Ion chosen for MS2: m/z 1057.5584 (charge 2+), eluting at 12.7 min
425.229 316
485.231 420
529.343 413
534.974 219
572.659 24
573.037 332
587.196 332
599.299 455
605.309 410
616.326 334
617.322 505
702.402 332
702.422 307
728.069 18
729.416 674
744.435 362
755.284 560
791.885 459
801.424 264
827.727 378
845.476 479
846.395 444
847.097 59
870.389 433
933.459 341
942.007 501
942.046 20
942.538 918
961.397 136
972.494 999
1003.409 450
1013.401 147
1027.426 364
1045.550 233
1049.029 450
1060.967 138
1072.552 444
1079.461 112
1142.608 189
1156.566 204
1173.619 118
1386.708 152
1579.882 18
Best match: [Carbamidomethyl]-ASSSILINEAEPTTNIQIR, 0.35
Observed mass: 2113.102 Da
Peaks accounted for:
m/z 485.231: b5-H2O
m/z 529.343: y4
m/z 616.326: b6
m/z 729.416: b7
m/z 744.435: y6
m/z 845.476: y7
m/z 942.538: y8
m/z 972.494: b9
m/z 1049.029: precursor-NH3(2+)
m/z 1142.608: y10

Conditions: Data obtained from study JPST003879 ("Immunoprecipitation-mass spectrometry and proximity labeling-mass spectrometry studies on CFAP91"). Organism(s): Mus musculus. The sample was digested using trypsin.